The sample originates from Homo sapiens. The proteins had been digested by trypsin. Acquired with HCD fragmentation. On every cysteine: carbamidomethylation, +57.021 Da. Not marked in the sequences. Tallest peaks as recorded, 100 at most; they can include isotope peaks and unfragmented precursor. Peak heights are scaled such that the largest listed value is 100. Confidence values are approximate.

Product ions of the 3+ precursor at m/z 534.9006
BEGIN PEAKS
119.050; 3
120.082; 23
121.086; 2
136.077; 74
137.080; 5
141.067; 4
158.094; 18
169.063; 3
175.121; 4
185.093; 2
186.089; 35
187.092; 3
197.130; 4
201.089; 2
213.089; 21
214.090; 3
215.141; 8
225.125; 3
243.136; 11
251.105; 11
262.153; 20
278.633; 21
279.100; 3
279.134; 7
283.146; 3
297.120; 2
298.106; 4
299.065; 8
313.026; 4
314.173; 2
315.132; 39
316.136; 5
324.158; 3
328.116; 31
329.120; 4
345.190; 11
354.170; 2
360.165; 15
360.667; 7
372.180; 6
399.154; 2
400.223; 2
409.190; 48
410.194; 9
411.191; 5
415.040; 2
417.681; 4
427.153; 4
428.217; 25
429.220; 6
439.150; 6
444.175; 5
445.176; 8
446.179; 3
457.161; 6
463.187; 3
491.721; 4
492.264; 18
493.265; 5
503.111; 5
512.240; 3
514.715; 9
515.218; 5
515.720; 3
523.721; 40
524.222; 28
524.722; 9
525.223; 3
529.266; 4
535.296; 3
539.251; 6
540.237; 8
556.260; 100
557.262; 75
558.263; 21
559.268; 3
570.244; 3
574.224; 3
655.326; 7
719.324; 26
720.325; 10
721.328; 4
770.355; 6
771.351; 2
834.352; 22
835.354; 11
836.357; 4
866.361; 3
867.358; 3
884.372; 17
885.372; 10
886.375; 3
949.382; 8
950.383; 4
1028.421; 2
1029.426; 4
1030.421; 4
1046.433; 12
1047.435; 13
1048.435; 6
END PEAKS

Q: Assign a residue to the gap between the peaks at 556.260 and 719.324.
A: The gap comes to 163.064. The residue that fits is tyrosine (Y), residue mass 163.063.

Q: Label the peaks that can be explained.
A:
120.082 imm(F)
121.086 imm(F) isotope
136.077 imm(Y)
137.080 imm(Y) isotope
158.094 a2
169.063 b2-NH3
175.121 y1
185.093 internal PD-CO
186.089 b2
187.092 b2 isotope
201.089 internal AE
213.089 internal PD
214.090 internal PD isotope
215.141 internal EI-CO
225.125 internal EI-H2O
243.136 internal EI
251.105 internal DY-CO
262.153 y2
278.633 y4^2+
279.100 internal DY
279.134 y4^2+ isotope
297.120 b3-H2O
298.106 b3-NH3
314.173 internal AEI
315.132 b3
316.136 b3 isotope
328.116 internal PDD
329.120 internal PDD isotope
345.190 y3-CH4SO
354.170 internal EIE-H2O
360.165 y5^2+
360.667 y5^2+ isotope
372.180 internal EIE
400.223 a4
409.190 y3
410.194 y3 isotope
411.191 b4-NH3
417.681 y6^2+
428.217 b4
429.220 b4 isotope
457.161 internal EPDD
491.721 y8-CH4SO^2+
492.264 y4-CH4SO
493.265 y4-CH4SO isotope
514.715 y8-H2O^2+
515.218 y8-H2O^2+ isotope
515.720 y8-H2O^2+ 2nd isotope
523.721 y8^2+
524.222 y8^2+ isotope
524.722 y8^2+ 2nd isotope
525.223 y8^2+ 3rd isotope
539.251 b5-H2O
540.237 b5-NH3
556.260 y4
557.262 y4 isotope
558.263 y4 2nd isotope
559.268 y4 3rd isotope
655.326 y5-CH4SO
719.324 y5
720.325 y5 isotope
721.328 y5 2nd isotope
770.355 y6-CH4SO
834.352 y6
835.354 y6 isotope
836.357 y6 2nd isotope
866.361 b8-H2O
867.358 b8-H2O isotope
884.372 b8
885.372 b8 isotope
886.375 b8 2nd isotope
949.382 y7
950.383 y7 isotope
1028.421 y8-H2O
1029.426 b9-H2O
1030.421 b9-H2O isotope
1046.433 y8
1047.435 b9
1048.435 b9 isotope

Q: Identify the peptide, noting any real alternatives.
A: NAEIEPDDYFM(+15.99)SR (confident)

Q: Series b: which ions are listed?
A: b2, b3, b4, b8 and b9.